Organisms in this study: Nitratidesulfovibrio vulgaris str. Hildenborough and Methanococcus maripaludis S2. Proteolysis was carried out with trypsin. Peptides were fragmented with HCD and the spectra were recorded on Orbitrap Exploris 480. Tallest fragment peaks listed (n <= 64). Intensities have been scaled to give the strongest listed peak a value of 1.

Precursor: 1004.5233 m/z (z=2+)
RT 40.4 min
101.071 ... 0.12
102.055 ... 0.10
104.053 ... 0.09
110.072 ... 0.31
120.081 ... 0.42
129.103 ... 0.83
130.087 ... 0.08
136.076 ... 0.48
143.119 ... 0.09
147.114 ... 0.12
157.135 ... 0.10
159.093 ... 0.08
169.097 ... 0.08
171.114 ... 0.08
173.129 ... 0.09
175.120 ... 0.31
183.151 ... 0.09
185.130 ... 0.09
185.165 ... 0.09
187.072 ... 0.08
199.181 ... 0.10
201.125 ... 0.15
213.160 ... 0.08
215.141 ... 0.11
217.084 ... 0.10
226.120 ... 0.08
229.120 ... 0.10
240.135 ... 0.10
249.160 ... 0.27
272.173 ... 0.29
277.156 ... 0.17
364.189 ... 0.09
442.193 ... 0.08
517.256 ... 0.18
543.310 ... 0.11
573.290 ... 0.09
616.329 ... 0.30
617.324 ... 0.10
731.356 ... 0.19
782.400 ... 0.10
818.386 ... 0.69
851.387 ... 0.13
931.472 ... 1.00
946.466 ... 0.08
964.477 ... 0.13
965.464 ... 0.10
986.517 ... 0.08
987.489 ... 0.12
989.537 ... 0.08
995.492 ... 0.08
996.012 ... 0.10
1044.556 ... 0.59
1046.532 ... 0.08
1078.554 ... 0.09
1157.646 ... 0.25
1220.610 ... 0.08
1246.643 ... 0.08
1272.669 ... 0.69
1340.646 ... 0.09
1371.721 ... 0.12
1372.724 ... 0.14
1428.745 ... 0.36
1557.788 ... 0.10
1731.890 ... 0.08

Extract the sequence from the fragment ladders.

In neutral form, the 2+ precursor at m/z 1004.5233 has a mass of 2007.032 Da.

y ladder as read from the C-terminus, with water plus a proton (19.018) as the base:
y1 175.120: +156.102 = R
y2 272.173: +97.053 = P
y4 517.256: +245.083 = a gap that may be M + N (this step gives no order)
y5 616.329: +99.073 = V
y6 731.356: +115.027 = D
y7 818.386: +87.030 = S
y8 931.472: +113.086 = L/I
y9 1044.556: +113.084 = L/I
y10 1157.646: +113.090 = L/I
y11 1272.669: +115.023 = D
y12 1371.721: +99.052 = V
y13 1428.745: +57.024 = G
y14 1557.788: +129.043 = E
The gap from the last y ion to the whole peptide (MH+) is 450.25, which corresponds to a stretch that the mass alone does not identify

b ladder, starting at 1.007 for a proton, read from the N-terminus:
b2 277.156: +276.149 = a gap that may be L/I + Y (this step gives no order)
b3 364.189: +87.033 = S
b(n) 851.387: +487.198 = a stretch that the mass alone does not identify
b(n) 964.477: +113.090 = L/I

Joining the ladders at b 364.189 and y 1557.788: 87.07 = S

Partial sequence: [gap 276.149]SSEGVDLLLSDV[gap 245.083]PR. I and L are not distinguished.

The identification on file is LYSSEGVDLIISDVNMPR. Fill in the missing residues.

LY accounts for the 276.149 gap (calc. 276.147).
NM accounts for the 245.083 gap (calc. 245.083).
The whole peptide comes to 2006.998 Da, against 2007.032 measured.

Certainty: fairly high
Explained peaks:
175.120: y1
272.173: y2
517.256: y4
616.329: y5
731.356: y6
818.386: y7
931.472: y8
1044.556: y9
1157.646: y10
1272.669: y11
1371.721: y12
1428.745: y13
1557.788: y14
1731.890: y16
277.156: b2
364.189: b3
851.387: b8
964.477: b9
946.466: b9-H2O
249.160: a2
995.492: prec-H2O++
996.012: prec-NH3++
173.129: IS-CO internal
187.072: EG internal
201.125: IS internal
217.084: SE internal
229.120: DL internal
102.055: E immonium
104.053: M immonium
136.076: Y immonium
1372.724: y12 isotope